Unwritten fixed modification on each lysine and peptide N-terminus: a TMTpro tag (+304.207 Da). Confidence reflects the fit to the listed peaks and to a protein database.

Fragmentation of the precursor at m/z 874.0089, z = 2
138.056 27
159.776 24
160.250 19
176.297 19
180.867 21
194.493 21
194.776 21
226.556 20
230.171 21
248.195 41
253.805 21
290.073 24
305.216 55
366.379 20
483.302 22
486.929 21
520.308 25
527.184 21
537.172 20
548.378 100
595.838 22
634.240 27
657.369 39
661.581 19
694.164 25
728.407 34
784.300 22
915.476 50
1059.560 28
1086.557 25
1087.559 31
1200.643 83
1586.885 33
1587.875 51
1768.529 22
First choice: SQHAADTALPK
Match confidence: 0.98
Alternative assignments: none found
Mods: only the fixed ones
Intensity explained: 29%
Bonds covered: 5 of 10
Neutral mass: 1746.003 Da
Ion assignments: {"548.378": "y2", "305.216": "whole tag", "657.369": "b3", "728.407": "b4", "1087.559": "b8+i", "520.308": "b2", "1086.557": "b8"}

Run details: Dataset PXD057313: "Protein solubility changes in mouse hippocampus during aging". Origin (species): Mus musculus. The sample: run type: fraction series; material: hippocampus; fraction: 40. The peptides come from proteins digested with trypsin. Mass spectrometer: Orbitrap Exploris 480. Fragmentation method: HCD.